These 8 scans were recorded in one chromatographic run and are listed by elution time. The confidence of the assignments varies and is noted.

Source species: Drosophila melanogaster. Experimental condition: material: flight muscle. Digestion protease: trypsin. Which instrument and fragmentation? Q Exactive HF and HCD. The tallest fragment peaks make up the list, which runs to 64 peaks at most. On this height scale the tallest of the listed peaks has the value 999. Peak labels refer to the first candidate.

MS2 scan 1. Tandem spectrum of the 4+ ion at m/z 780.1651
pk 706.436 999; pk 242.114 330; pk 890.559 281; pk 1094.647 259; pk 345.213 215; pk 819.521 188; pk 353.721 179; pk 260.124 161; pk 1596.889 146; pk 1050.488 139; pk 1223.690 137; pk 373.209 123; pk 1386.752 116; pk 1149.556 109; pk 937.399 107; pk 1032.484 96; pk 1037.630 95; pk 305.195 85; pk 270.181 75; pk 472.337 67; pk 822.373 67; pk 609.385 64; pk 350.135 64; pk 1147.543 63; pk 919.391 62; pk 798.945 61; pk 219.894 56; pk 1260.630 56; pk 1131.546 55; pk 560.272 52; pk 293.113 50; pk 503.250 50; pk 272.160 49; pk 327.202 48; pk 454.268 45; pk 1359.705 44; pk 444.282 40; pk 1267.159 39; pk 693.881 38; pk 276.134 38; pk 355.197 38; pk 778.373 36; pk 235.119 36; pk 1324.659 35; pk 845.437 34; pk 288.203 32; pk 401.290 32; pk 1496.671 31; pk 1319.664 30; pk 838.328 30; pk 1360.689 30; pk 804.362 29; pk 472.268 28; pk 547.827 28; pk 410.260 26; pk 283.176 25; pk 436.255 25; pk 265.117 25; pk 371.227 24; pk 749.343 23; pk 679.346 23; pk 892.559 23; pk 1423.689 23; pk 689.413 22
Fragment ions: 235.119 int PH, 242.114 b3-H2O, 260.124 b3, 265.117 int YE-CO, 270.181 int GIV, 272.160 int TGI, 276.134 int GFA, 288.203 y2, 293.113 int YE, 305.195 y5^2, 345.213 a4, 350.135 int YEG, 353.721 y6^2, 355.197 b4-H2O, 371.227 int TGIV, 373.209 b4, 401.290 y3, 410.260 y7^2, 454.268 b5-H2O, 503.250 int PIYE, 547.827 y10^2, 560.272 int PIYEG, 609.385 y5, 689.413 y6-NH3, 693.881 y12^2, 706.436 y6, 798.945 y14^2, 819.521 y7, 890.559 y8, 1037.630 y9, 1094.647 y10, 1223.690 y11, 1386.752 y12, 1596.889 y14
Candidates, best first:
#1 TTGIVLD(-h2o)SGDGVSHTVPIYEGFALPHAILR: very low
#2 TTGIVLDSGD(-h2o)GVSHTVPIYEGFALPHAILR: very low
#3 TTGIVLDS(-h2o)GDGVSHTVPIYEGFALPHAILR: very low
#4 TTGIVLDSGDGVS(-h2o)HTVPIYEGFALPHAILR: very low
These differ only in where the modification sits.
Measured neutral mass: 3116.631 Da

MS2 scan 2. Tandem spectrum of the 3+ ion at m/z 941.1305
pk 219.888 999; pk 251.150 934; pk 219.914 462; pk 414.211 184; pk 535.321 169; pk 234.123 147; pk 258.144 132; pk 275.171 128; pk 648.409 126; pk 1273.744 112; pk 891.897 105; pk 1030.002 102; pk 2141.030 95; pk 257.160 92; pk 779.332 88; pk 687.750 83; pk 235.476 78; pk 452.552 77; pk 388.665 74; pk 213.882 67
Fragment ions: 234.123 b4-H2O^2, 251.150 b2, 257.160 y2-H2O, 258.144 y2-NH3, 275.171 y2, 414.211 b3, 535.321 y4, 648.409 y5
Candidates, best first:
#1 IHYADTGDGVWGEHEIDYILFLQK with an M+2 precursor: low
Measured neutral mass: 2820.370 Da (M+2 peak)

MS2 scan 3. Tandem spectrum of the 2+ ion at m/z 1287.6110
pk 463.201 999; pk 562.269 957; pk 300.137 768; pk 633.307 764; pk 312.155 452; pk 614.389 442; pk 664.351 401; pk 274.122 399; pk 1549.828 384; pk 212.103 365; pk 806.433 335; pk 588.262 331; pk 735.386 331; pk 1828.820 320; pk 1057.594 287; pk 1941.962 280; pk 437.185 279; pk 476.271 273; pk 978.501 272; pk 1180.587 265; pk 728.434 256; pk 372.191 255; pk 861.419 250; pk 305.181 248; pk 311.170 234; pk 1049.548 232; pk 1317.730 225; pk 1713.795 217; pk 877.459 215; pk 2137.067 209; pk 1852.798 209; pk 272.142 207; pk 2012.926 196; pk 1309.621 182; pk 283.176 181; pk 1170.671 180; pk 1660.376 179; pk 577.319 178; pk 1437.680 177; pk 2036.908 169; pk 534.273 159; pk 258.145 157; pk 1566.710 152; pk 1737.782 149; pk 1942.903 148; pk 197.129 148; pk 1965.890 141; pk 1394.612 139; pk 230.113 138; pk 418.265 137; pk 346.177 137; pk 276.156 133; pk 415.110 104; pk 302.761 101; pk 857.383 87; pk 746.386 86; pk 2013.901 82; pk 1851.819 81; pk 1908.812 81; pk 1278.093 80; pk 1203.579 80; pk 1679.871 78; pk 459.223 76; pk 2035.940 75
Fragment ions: 212.103 int AAS-H2O, 230.113 int AAS, 258.145 y2-H2O, 272.142 a2, 276.156 y2, 300.137 b2, 463.201 b3, 476.271 y4, 534.273 a4, 562.269 b4, 577.319 y5, 633.307 b5, 664.351 y6, 735.386 y7, 746.386 b6, 806.433 y8, 861.419 b7, 877.459 y9, 978.501 y10, 1049.548 y11, 1180.587 y12, 1309.621 y13, 1394.612 b11, 1437.680 y14, 1566.710 y15, 1713.795 y16, 1828.820 y17, 2012.926 y19
Candidates, best first:
#1 (+26)-LC(cam)YVALDFEQEMATAAASTSLEK: fairly high
Modifications: an acetaldehyde adduct on the N-terminus and carbamidomethylation on C2 | Precursor mass error: +1.7 ppm | Bond coverage: 19 of 22 | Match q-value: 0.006 | Measured neutral mass: 2573.207 Da

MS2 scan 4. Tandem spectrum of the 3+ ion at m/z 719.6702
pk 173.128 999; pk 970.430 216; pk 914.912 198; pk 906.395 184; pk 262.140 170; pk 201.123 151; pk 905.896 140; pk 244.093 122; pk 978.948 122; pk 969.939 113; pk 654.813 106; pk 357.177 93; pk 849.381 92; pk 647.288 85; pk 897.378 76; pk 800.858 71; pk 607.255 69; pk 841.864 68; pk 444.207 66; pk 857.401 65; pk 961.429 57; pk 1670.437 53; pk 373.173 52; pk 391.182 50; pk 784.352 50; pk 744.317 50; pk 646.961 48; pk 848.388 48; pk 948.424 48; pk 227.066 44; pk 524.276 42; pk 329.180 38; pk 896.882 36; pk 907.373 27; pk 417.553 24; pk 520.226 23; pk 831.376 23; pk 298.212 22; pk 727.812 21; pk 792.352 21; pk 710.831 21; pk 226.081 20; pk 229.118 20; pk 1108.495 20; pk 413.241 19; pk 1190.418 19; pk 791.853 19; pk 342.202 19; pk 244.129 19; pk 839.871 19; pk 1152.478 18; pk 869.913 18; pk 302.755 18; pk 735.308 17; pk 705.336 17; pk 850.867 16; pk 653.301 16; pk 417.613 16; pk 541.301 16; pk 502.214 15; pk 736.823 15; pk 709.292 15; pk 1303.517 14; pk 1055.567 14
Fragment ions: 173.128 a2, 201.123 b2, 229.118 int DI, 244.093 int QD, 244.129 y2-H2O, 262.140 y2, 298.212 int IIA, 329.180 b3, 342.202 int DII, 357.177 int LQD, 373.173 y3-H2O, 391.182 y3, 413.241 int DIIA, 444.207 b4, 502.214 y4-H2O, 520.226 y4, 607.255 y5, 735.308 y13-H2O^2, 744.317 y13^2, 791.853 y14-H2O^2, 792.352 y14-NH3^2, 800.858 y14^2, 831.376 y7-H2O, 848.388 y15-H2O^2, 849.381 y7, 857.401 y15^2, 906.395 y16-NH3^2, 914.912 y16^2, 969.939 y17-H2O^2, 970.430 y17-NH3^2, 978.948 y17^2, 1190.418 y10
Candidates, best first:
#1 SLQDIIAILGMDELSEEDK plus a calcium ion in place of two protons (+37.947 Da), site not determined: fairly high
Measured neutral mass: 2155.989 Da

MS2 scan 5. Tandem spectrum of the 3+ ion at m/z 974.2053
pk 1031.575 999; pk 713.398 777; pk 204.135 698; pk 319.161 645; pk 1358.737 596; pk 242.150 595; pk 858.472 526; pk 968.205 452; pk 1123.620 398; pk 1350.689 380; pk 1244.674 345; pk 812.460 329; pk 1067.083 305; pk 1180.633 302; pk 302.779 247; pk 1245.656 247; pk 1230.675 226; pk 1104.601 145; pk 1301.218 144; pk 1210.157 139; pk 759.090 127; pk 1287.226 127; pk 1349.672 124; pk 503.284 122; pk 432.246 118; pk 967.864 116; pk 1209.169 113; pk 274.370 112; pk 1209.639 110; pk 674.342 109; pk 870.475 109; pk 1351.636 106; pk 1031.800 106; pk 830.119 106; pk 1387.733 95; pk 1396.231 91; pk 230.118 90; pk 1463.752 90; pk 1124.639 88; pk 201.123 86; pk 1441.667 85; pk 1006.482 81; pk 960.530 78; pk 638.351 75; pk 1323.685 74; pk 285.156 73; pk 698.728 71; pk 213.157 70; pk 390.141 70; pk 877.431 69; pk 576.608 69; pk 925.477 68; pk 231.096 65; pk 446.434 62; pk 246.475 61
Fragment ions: 204.135 y2, 242.150 int GAI, 285.156 int LGN, 319.161 y3, 432.246 y4, 503.284 y5, 674.342 y7, 713.398 b7, 812.460 b8, 858.472 y9, 870.475 y17^2, 967.864 p-H2O^3, 968.205 p-NH3^3, 1031.575 b20^2, 1067.083 b21^2, 1123.620 b22^2, 1180.633 b12, 1209.169 b24^2, 1244.674 b25^2, 1301.218 b26^2, 1358.737 b27^2
Candidates, best first:
#1 RTGAIVDVPVGDELLGRVVDALGNAIDGK with an M+1 precursor: fairly high
Modifications: none | Formula: C126H215N37O42 | Bond coverage: 10 of 28 | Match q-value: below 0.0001 | Protein: ATP synthase subunit alpha, mitochondrial (blw, P35381) | Measured neutral mass: 2919.594 Da (M+1 peak)

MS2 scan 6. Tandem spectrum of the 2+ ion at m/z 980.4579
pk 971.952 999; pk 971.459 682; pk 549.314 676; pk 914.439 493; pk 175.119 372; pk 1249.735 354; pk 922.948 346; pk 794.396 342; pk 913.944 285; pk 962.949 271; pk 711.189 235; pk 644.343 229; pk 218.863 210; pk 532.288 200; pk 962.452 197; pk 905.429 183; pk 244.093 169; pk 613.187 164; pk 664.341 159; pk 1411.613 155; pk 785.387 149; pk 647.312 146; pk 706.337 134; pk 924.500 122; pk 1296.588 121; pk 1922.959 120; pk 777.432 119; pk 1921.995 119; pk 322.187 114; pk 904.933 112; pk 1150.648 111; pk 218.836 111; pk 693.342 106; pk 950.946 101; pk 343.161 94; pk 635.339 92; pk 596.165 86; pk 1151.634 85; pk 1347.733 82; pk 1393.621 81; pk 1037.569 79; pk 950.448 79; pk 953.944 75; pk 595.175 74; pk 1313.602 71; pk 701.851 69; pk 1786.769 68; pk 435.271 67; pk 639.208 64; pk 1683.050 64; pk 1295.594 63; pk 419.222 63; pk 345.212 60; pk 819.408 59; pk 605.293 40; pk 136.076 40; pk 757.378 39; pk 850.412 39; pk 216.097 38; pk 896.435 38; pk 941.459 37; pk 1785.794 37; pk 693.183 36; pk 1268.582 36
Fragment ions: 175.119 y1, 216.097 a2, 244.093 b2, 322.187 y2, 343.161 int QDV, 435.271 y3, 532.288 y4-NH3, 549.314 y4, 596.165 b5, 647.312 y5-NH3, 664.341 y5, 693.183 b6-H2O, 711.189 b6, 777.432 y6, 850.412 y14-NH3^2, 913.944 y15-H2O^2, 914.439 y15-NH3^2, 922.948 y15^2, 924.500 y7, 971.459 p-H2O^2, 971.952 p-NH3^2, 1037.569 y8, 1150.648 y9, 1249.735 y10, 1268.582 a11, 1296.588 b11, 1347.733 y11-NH3, 1393.621 b12-H2O, 1411.613 b12, 1785.794 b15
Candidates, best first:
#1 DQEGQDVLLFIDNIFR + a calcium ion in place of two protons (+37.947 Da) (site open): fairly high
Measured neutral mass: 1958.901 Da

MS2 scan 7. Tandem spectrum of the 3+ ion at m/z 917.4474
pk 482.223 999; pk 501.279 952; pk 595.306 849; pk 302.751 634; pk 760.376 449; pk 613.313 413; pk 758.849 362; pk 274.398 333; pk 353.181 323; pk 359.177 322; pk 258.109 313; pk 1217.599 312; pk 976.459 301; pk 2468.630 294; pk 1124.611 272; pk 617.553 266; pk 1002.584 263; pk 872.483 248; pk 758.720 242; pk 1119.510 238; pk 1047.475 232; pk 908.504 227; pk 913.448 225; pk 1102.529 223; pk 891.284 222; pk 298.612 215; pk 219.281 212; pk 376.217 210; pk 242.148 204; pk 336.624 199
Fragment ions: 359.177 b3, 501.279 y4, 760.376 y7, 976.459 y9, 1047.475 y10, 1217.599 y12
Candidates, best first:
#1 NMITGTAQM(ox)DGAILVVAATDGAMPQTR with an M+1 precursor: low
#2 NMITGTAQ(deam)M(ox)DGAILVVAATDGAMPQTR: very low
Deamidation and a 13C precursor both add about 1 Da.
Measured neutral mass: 2749.320 Da (M+1 peak)

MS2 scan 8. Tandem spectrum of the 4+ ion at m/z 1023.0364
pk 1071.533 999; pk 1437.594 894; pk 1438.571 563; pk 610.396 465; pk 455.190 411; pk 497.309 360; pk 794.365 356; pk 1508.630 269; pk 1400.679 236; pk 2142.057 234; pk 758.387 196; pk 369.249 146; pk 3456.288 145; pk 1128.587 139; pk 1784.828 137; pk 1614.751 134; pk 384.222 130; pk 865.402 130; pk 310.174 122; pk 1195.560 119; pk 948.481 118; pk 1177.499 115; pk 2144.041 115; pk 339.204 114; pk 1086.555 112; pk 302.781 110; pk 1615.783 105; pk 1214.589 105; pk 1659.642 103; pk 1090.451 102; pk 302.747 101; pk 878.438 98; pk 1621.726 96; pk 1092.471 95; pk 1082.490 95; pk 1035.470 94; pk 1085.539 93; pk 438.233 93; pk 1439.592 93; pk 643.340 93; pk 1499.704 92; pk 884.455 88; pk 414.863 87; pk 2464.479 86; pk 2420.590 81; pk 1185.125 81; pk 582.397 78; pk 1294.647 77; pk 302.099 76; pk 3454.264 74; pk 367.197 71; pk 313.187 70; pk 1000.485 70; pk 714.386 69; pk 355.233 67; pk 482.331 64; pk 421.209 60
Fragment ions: 310.174 y2, 313.187 int QLA, 355.233 b3, 369.249 int LAAL, 384.222 int QLAA, 421.209 y3-NH3, 438.233 y3, 455.190 int PNQD, 497.309 b5, 582.397 a6, 610.396 b6, 643.340 int PLFGID, 714.386 y5, 948.481 y7, 1071.533 y17^2, 1085.539 y8, 1214.589 y9, 1400.679 y10, 1499.704 y11, 1614.751 y12, 2142.057 y17
Candidates, best first:
#1 LQLAALPNQDPLEASTGLIPLFGIDVWEHAYYLQYK with an M+2 precursor: low
#2 LQLAALPN(deam)QDPLEASTGLIPLFGIDVWEHAYYLQYK with an M+1 precursor: very low
#3 LQLAALPNQ(deam)DPLEASTGLIPLFGIDVWEHAYYLQYK with an M+1 precursor: very low
Deamidation and a 13C precursor both add about 1 Da.
Protein: Superoxide dismutase [Mn], mitochondrial (Sod2, Q00637) | Measured neutral mass: 4088.116 Da (M+2 peak)